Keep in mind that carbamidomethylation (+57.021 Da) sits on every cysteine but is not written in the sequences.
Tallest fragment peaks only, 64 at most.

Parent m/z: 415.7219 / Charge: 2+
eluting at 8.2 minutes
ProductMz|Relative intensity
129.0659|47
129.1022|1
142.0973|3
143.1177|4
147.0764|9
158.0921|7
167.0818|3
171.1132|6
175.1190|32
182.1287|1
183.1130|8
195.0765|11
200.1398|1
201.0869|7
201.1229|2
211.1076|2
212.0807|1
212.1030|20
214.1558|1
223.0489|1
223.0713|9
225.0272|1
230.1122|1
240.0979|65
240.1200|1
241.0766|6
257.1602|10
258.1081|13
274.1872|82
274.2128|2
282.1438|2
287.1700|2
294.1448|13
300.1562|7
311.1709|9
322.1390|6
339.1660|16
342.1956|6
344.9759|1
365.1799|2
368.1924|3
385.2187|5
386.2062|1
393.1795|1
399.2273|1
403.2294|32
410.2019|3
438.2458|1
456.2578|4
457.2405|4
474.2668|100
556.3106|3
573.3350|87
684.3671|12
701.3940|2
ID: EQVAEVR 99%
Calculated mass: 829.4294 Da
Error: -0.2 ppm
Cleavages seen: 6 of 6
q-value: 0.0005
Organism: Homo sapiens
Order not fixed by the main ion series: none
Ions assigned:
143.1177 int. VA-28
158.0921 y1-17
171.1132 int. VA
175.1190 y1
201.0869 int. AE
230.1122 a2
240.0979 b2-18
257.1602 y2-17
258.1081 b2
274.1872 y2
282.1438 int. VAE-18
287.1700 y5^2
300.1562 int. VAE
339.1660 b3-18
342.1956 y6-18^2
385.2187 y3-18
386.2062 y3-17
403.2294 y3
410.2019 b4-18
456.2578 y4-18
457.2405 y4-17
474.2668 y4
556.3106 y5-17
573.3350 y5
684.3671 y6-17
701.3940 y6

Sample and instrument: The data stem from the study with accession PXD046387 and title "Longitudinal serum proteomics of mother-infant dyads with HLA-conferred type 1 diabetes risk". The sample was prepared from Homo sapiens. Recorded for this sample: material: serum; clinical group: HLA-conferred type 1 diabetes risk; time: time of delivery. Proteins were cut into peptides with trypsin. Tandem mass spectra were obtained on Q Exactive HF by means of HCD fragmentation.